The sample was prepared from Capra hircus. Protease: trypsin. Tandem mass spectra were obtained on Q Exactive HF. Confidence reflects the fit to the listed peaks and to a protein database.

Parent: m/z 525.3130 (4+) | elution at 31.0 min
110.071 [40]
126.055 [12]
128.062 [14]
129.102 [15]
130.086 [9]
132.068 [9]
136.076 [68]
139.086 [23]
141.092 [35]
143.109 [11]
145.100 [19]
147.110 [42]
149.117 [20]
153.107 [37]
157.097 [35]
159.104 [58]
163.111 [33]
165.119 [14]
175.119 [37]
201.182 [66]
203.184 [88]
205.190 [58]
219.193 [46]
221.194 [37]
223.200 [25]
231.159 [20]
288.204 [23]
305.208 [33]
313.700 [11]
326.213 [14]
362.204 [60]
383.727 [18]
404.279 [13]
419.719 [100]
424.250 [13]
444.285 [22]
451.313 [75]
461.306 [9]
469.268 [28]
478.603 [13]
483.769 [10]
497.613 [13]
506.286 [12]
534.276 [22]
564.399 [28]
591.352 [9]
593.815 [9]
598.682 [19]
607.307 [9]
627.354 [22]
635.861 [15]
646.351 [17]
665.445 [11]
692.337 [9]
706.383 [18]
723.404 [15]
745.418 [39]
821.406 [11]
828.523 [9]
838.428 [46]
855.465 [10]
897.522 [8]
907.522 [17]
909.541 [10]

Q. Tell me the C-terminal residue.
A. The residue is lysine (K).

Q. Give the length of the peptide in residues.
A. 9 residues long.

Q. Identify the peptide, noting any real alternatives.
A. {"[iTRAQ8plex]-RFDDK[iTRAQ8plex]YTLK[iTRAQ8plex]": "99%"}

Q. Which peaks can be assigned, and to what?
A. 419.719 b4 2+, 451.313 y1, 136.076 imm Y, 362.204 b3 2+, 838.428 b4, 305.208 cleaved tag, 564.399 y2, 627.354 b5-NH3 2+, 231.159 b1 2+, 706.383 b3-NH3, 723.404 b3, 635.861 b5 2+, 478.603 b6 3+, 424.250 b5 3+, 665.445 y3, 821.406 b4-NH3, 461.306 b1, 591.352 b2-NH3, 828.523 y4

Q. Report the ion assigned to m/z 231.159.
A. You are looking at b1 2+ at m/z 231.159, which corresponds to the first residue (R), charge 2+.

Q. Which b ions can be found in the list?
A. b1, b3, b4, b5 and b6.

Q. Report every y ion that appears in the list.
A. y1, y2, y3 and y4.

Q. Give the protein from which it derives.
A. Signal peptidase complex subunit 2 (A0A8C2NNE5), residues 276 to 284; number of other genes with the same peptide: 1.